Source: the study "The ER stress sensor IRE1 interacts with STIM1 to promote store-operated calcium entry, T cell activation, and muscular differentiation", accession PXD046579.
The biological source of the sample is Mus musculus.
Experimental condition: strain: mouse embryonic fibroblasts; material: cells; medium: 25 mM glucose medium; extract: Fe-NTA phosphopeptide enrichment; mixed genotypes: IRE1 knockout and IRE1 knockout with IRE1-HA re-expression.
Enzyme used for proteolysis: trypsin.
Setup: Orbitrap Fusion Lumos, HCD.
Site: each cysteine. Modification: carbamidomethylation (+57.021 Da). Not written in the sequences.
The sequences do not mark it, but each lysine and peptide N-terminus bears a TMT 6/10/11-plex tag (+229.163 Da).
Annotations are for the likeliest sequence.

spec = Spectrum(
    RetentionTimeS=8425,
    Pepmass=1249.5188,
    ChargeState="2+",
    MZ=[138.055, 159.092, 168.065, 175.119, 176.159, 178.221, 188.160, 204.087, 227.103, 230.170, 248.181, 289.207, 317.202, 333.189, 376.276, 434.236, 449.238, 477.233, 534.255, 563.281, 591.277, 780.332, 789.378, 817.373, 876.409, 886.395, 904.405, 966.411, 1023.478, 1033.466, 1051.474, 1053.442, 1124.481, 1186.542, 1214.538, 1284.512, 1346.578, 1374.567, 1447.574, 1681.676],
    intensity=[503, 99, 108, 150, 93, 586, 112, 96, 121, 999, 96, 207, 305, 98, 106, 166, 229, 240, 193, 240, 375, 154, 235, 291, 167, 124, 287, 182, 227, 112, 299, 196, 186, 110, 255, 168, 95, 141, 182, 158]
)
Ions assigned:
175.119  y1
333.189  y3
434.236  y4
563.281  y5
780.332  y7
966.411  y8
1053.442  y9
1124.481  y10
1284.512  y11
1447.574  y12
1681.676  y14
317.202  b1
477.233  b2
534.255  b3
591.277  b4
817.373  b6
904.405  b7
1051.474  b8
1214.538  b9
1374.567  b10
886.395  b7-H2O
1033.466  b8-H2O
289.207  a1
449.238  a2
789.378  a6
876.409  a7
1023.478  a8
1186.542  a9
1346.578  a10
227.103  internal-PE
159.092  immonium W
230.170  cleaved tag
Possible identities: {"SCGGPESFYCASWGCETTGR": 0.99}
Modified residues: only the fixed ones; Elemental formula: C101[13C]4H153N28[15N]O36S3; Calculated monoisotopic mass: 2497.0300 Da; Share of listed intensity explained: 80%; Bonds covered: 16 of 19; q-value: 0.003; Precursor neutral mass: 2497.023 Da; Order taken from the database: P5-E6, G14-C15, T18-G19